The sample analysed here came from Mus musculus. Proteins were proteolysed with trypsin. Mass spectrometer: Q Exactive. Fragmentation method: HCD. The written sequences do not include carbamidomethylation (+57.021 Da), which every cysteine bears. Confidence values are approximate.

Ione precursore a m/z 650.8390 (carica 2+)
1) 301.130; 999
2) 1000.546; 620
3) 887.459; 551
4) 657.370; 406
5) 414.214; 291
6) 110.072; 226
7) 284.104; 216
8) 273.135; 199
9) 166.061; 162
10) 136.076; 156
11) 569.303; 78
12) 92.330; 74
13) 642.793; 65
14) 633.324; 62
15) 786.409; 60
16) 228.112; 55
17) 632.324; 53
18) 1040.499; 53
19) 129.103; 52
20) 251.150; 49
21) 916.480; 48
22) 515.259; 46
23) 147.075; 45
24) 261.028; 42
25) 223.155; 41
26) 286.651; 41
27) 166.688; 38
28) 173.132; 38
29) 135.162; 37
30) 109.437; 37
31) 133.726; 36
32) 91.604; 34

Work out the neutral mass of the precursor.
1299.663 Da, obtained as 2 × (m/z − 1.00728).

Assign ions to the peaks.
301.130 = b2 | 1000.546 = y9 | 887.459 = y8 | 657.370 = y6 | 414.214 = b3 | 110.072 = imm(H) | 273.135 = a2 | 136.076 = imm(Y) | 569.303 = y10++ | 786.409 = y7 | 251.150 = int. HL | 515.259 = b4 | 223.155 = int. HL-CO

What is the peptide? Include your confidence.
YHLTEPALSNR
Confidence: very high

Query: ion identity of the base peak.
m/z 301.130 is identified as b2, representing the first 2 residues (YH), charge 1+.

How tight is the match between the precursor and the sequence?
The calculated m/z is 650.8359, so the error is +4.8 ppm.

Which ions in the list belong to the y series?
y6, y7, y8, y9 and y10.

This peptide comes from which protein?
Sphingomyelin phosphodiesterase 4 (Smpd4, Q6ZPR5), residues 735 to 745.